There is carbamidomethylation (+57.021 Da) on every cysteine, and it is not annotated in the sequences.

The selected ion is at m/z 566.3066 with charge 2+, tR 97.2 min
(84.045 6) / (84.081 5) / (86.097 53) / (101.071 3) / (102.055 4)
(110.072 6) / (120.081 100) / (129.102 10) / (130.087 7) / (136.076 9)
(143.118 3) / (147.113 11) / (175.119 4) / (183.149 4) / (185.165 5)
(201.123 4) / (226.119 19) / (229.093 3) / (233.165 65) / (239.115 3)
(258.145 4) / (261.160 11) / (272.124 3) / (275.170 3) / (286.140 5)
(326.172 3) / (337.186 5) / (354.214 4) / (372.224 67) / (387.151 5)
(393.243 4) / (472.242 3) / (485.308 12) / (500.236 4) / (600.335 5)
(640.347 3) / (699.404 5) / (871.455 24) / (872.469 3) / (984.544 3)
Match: FLGDVDLPQK - 99%
Mods: none
Molecular formula: C52H82N12O16
Monoisotopic mass: 1130.5972 Da
Backbone bonds with an ion: 8 of 9
Neutral mass: 1130.599 Da
Interpreted peaks: 147.113 (y(1)); 275.170 (y(2)); 372.224 (y(3)); 485.308 (y(4)); 600.335 (y(5)); 699.404 (y(6)); 871.455 (y(8)); 984.544 (y(9)); 261.160 (b(2)); 129.102 (y(1)-H2O); 130.087 (y(1)-NH3); 258.145 (y(2)-NH3); 354.214 (y(3)-H2O); 233.165 (a(2)); 226.119 (PQ internal); 272.124 (GDV internal); 286.140 (LGD internal); 326.172 (DLP internal); 387.151 (GDVD internal); 84.045 (Imm-Q-NH3); 84.081 (Imm-K-NH3); 86.097 (Imm-L/I); 101.071 (Imm-Q); 120.081 (Imm-F)

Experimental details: The study's record names Caenorhabditis elegans and Homo sapiens. Enzymatic digestion was performed using trypsin. Peptides were fragmented with HCD and the spectra were recorded on Q Exactive HF.